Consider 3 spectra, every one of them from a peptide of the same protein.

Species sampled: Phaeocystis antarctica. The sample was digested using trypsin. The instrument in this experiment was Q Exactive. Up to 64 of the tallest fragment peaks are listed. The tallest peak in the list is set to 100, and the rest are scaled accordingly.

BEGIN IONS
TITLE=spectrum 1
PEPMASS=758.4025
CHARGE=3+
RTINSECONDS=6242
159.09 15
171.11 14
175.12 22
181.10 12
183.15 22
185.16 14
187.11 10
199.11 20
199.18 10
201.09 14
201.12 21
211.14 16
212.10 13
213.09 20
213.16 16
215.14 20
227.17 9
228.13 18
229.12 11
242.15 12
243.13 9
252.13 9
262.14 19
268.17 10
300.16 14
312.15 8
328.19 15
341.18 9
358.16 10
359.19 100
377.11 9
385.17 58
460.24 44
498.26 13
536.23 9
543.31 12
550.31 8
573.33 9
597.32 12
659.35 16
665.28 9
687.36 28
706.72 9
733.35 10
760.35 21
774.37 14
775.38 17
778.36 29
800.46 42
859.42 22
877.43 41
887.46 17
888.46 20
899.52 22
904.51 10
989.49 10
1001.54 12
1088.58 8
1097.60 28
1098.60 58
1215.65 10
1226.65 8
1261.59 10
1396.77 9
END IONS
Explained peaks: 262.14 y2 +DK, 359.19 y3 +P, 460.24 y4 +T, 573.33 y5 +L, 687.36 y6 +N, 800.46 y7 +L, 899.52 y8 +V, 1396.77 y13, 536.23 b5, 665.28 b6 +E, 778.36 b7 +L, 877.43 b8 +V, 1261.59 b12, 341.18 y3-H2O, 760.35 b7-H2O, 859.42 b8-H2O, 300.16 internal ADL, 328.19 internal DLV, 358.16 internal DEL, 385.17 internal PTAD, 498.26 internal PTADL, 597.32 internal PTADLV
Ranked matches: {"VGTYDELVPTADLVLNLTPDK": "98%"}
Looks chimeric with: VSVTGSAESLIQPLLDNQLER (3+), giving 175.12 y1, 187.11 b2, 659.35 y5, 774.37 y6, 887.46 y7, 1097.60 y9

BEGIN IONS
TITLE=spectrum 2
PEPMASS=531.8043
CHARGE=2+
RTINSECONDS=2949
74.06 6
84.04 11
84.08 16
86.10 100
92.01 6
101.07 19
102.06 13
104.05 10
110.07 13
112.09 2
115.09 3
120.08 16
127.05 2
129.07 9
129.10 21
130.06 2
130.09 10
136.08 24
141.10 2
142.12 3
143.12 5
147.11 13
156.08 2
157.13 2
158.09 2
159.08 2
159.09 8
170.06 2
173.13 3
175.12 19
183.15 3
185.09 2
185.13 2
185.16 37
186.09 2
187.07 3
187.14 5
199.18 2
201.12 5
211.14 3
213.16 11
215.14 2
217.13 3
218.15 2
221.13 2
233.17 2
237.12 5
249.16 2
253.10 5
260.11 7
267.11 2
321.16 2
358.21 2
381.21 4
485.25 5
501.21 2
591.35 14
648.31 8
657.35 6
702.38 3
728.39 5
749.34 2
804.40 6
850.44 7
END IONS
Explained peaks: 147.11 y1 +K, 218.15 y2 +A, 381.21 y3 +Y, 591.35 y5 +PL, 850.44 y7 +MQ, 213.16 b2 +VI, 129.10 y1-H2O, 130.09 y1-NH3, 201.12 y2-NH3, 702.38 y6-NH3, 185.16 a2, 183.15 internal PL-CO, 211.14 internal PL, 260.11 internal MQ, 84.04 immonium Q-NH3, 84.08 immonium K-NH3, 86.10 immonium L/I, 101.07 immonium Q, 104.05 immonium M, 136.08 immonium Y
Ranked matches: {"VIMQPLYAK": "98%"}

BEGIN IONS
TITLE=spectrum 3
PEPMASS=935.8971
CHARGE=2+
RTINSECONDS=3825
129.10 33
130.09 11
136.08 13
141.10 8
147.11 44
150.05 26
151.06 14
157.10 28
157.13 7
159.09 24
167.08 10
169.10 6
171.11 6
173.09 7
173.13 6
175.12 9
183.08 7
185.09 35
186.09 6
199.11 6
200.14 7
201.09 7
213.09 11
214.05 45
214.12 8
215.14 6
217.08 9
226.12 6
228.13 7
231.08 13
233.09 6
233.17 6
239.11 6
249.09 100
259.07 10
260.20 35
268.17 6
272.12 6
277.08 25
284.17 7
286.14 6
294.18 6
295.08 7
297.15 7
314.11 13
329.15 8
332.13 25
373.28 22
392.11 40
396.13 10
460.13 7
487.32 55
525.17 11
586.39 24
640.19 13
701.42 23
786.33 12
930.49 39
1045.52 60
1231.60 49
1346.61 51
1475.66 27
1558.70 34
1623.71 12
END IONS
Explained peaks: 147.11 y1 +K, 260.20 y2 +L, 373.28 y3 +L, 487.32 y4 +N, 586.39 y5 +V, 701.42 y6 +D, 930.49 y8 +ND, 1045.52 y9 +D, 1231.60 y10 +W, 1346.61 y11 +D, 1475.66 y12 +E, 249.09 b2 +TM[Oxidation], 396.13 b3 +M[Oxidation], 525.17 b4 +E, 640.19 b5 +D, 129.10 y1-H2O, 130.09 y1-NH3, 1558.70 y13-CH4SO, 185.09 b2-CH4SO, 231.08 b2-H2O, 332.13 b3-CH4SO, 200.14 internal NL-CO, 214.12 internal VN, 228.13 internal NL, 259.07 internal M[Oxidation]E-H2O, 277.08 internal M[Oxidation]E, 295.08 internal M[Oxidation]M[Oxidation], 329.15 internal DVN, 392.11 internal M[Oxidation]ED, 159.09 immonium W
Ranked matches: {"TM[Oxidation]M[Oxidation]EDWDNDDVNLLK": "99%"}

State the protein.
Acetohydroxy-acid reductoisomerase (PANT1444_LOCUS11805, A0A7S0ERF5).

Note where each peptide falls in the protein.
VGTYDELVPTADLVLNLTPDK (91-111), VIMQPLYAK (296-304), TMMEDWDNDDVNLLK (317-331).

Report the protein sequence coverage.
45 of the 496 residues, or 9%.